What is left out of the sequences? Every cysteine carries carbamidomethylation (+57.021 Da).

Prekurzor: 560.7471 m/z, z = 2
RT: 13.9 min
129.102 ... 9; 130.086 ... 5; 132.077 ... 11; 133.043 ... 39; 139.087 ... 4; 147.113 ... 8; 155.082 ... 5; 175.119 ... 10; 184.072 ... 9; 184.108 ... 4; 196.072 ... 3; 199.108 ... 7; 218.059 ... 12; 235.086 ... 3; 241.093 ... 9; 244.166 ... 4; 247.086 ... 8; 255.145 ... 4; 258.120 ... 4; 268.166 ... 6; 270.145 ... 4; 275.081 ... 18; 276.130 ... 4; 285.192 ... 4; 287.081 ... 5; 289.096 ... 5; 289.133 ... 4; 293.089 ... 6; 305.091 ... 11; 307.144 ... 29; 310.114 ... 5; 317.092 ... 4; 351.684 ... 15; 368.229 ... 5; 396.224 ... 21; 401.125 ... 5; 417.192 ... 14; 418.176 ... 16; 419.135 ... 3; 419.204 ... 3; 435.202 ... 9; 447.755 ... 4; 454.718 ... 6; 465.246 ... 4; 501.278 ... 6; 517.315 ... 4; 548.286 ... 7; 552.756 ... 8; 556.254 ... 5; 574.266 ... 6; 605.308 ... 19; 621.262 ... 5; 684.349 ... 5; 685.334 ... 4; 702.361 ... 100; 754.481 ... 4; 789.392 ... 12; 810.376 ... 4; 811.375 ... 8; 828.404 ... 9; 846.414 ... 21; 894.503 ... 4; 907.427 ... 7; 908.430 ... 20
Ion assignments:
* 147.11 = y1 +K
* 307.14 = y2 +C
* 435.20 = y3 +Q
* 548.29 = y4 +L
* 605.31 = y5 +G
* 702.36 = y6 +P
* 351.68 = y6^2+
* 789.39 = y7 +S
* 846.41 = y8 +G
* 275.08 = b3 +GGC
* 419.14 = b5 +GS
* 129.10 = y1-H2O
* 130.09 = y1-NH3
* 289.13 = y2-H2O
* 417.19 = y3-H2O
* 418.18 = y3-NH3
* 685.33 = y6-NH3
* 828.40 = y8-H2O
* 401.13 = b5-H2O
* 247.09 = a3
* 155.08 = internal-PG
* 218.06 = internal-GC
* 268.17 = internal-PGL
* 287.08 = internal-CGS-H2O
* 289.10 = internal-QC
* 305.09 = internal-CGS
* 396.22 = internal-PGLQ
* 556.25 = internal-PGLQC
* 133.04 = imm. C(cam)
Best hit: GGCGSPGLQCK
Confidence: 99%
Alternatives: none found
Calculated mass: 1119.4801 Da
Precursor error: -0.4 ppm
Explained intensity: 68%
From protein: Inactive tyrosine-protein kinase PRAG1 (PRAG1, Q86YV5)
Taxon: Homo sapiens
Neutral mass: 1119.480 Da

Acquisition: organism=Homo sapiens. Sample conditions: clinical group: histologically normal; time: adult; material: CD4+ T cells; extract: basic reversed-phase peptide fractionation; method: basic reversed-phase fractionation, LTQ Orbitrap Elite; fraction: 07. Enzymatic digestion was performed using trypsin. The spectra were recorded with HCD fragmentation.